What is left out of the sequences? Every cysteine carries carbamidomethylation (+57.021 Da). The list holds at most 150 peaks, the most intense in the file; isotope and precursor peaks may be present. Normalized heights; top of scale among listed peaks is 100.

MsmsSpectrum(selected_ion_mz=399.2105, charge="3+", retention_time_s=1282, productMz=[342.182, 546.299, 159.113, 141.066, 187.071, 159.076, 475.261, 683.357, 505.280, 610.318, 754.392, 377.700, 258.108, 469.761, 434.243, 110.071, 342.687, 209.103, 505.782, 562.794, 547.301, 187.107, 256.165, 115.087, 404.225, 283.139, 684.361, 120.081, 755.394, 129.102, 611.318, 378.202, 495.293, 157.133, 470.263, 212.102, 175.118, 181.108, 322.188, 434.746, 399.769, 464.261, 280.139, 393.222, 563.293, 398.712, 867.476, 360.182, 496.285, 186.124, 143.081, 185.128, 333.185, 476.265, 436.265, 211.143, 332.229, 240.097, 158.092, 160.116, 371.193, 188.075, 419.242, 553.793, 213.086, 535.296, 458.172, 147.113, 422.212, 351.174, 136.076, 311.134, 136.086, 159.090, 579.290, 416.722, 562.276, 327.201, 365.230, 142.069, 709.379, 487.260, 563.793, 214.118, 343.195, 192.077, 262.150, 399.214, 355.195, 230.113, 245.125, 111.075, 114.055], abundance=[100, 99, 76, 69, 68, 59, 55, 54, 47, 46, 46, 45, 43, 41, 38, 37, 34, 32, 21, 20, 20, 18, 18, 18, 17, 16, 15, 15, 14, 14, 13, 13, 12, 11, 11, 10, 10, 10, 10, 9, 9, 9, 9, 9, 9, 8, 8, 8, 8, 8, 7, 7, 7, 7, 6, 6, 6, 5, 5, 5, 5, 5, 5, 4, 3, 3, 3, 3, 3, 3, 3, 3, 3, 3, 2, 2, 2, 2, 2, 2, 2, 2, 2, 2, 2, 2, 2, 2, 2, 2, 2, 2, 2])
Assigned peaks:
mz,ion
175.118,y1
262.150,y2
333.185,y3
404.225,y4
475.261,y5
546.299,y6
683.357,y7
342.182,y7(2+)
754.392,y8
377.700,y8(2+)
867.476,y9
434.243,y9(2+)
469.761,y10(2+)
505.280,y11(2+)
562.794,y12(2+)
187.071,b2
258.108,b3
158.092,y1-NH3
245.125,y2-NH3
553.793,y12-H2O(2+)
240.097,b3-H2O
311.134,b4-H2O
159.076,a2
230.113,a3
115.087,int. AA-CO
143.081,int. AA
157.133,int. AL-CO
181.108,int. AH-CO
185.128,int. AL
209.103,int. AH
214.118,int. AAA
256.165,int. AAL
280.139,int. AHA
322.188,int. LAH
327.201,int. AALA
351.174,int. AHAA
371.193,int. DAAL
393.222,int. ALAH
110.071,imm. H
111.075,imm. H+i
188.075,b2+i
342.687,y7(2+)+i
378.202,y8(2+)+i
434.746,y9(2+)+i
470.263,y10(2+)+i
476.265,y5+i
505.782,y11(2+)+i
547.301,y6+i
563.293,y12(2+)+i
563.793,y12(2+)+2i
684.361,y7+i
755.394,y8+i
Best candidate: ADAALAHAAAASR - high, 99%
Formula: C49H82N18O17
Precursor error: -0.7 ppm
Matched intensity: 73%
Cleavages seen: 12 of 12
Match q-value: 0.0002
From protein: Vacuolar proton pump subunit B (BN1205_070070, B9PQR4)
Residues: 8-20
Neutral mass: 1194.610 Da
Residues the ladder does not order: none

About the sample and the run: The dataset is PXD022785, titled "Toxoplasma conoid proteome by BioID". This sample is of Toxoplasma gondii RH origin. Sample details: strain: RH Δku80 TATi; material: tachyzoites; treatment: biotin; dose: 150 µM; time: 24 h; medium: ED1 medium in human foreskin fibroblasts; extract: streptavidin pulldown. Enzyme: trypsin. For these measurements the instrument was Q Exactive.